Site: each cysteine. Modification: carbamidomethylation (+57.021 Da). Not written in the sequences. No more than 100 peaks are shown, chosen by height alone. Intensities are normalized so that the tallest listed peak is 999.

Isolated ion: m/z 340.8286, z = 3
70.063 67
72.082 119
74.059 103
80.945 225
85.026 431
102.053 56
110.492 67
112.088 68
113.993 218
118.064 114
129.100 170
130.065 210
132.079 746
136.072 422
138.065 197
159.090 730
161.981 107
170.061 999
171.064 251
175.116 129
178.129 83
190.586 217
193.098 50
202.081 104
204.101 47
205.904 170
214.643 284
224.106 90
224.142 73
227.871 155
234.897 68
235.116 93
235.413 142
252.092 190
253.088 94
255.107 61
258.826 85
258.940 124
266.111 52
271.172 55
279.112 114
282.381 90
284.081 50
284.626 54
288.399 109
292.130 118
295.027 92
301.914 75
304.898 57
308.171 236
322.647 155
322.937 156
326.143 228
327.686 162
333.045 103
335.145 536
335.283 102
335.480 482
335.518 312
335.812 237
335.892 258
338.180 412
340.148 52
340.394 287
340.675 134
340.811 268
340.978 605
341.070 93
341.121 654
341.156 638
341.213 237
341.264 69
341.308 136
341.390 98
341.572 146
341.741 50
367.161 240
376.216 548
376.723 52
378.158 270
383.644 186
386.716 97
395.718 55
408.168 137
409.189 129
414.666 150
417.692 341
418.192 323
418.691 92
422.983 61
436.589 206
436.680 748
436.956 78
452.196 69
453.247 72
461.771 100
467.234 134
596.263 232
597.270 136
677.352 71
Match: WTHEEYR
Conf.: 0.90
Alternatives: nothing close
Elemental formula: C46H61N13O14
Calculated mass: 1019.4461 Da
Precursor error: +17.5 ppm
Explained intensity: 24%
Cleavages seen: 6 of 6
Source protein: 24-sterol C-methyltransferase (scm, I3R0K2)
Species: Haloferax mediterranei
Order not shown by the fragments: none
Peak labels:
74.059,immonium T
136.072,immonium Y
159.090,immonium W
175.116,y1
335.145,precursor-NH3^3+
335.480,precursor-NH3^3+ iso1
335.812,precursor-NH3^3+ iso2
338.180,y2
367.161,y5^2+
414.666,b6-H2O^2+
417.692,y6^2+
418.192,y6^2+ iso1
418.691,y6^2+ iso2
467.234,y3
596.263,y4
597.270,y4 iso1

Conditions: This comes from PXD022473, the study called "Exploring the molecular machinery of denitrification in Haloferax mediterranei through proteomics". Sampled organism(s): Haloferax mediterranei ATCC 33500. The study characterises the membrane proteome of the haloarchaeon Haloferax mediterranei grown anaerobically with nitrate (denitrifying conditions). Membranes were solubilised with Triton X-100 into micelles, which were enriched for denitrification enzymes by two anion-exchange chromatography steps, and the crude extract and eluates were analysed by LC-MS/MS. Experimental condition: strain: R-4 (ATCC 33500); material: membrane fraction (detergent micelles); genotype: wild type; treatment: anaerobic with 50 mM nitrate (denitrifying); time: 6 days anaerobic incubation; medium: 20% salt water with 0.5% yeast extract; extract: Triton X-100 solubilised membrane proteins; method: reversed-phase peptide LC, positive ESI QTOF, Auto MS/MS. Proteins were proteolysed with trypsin. Fragmentation used: CID.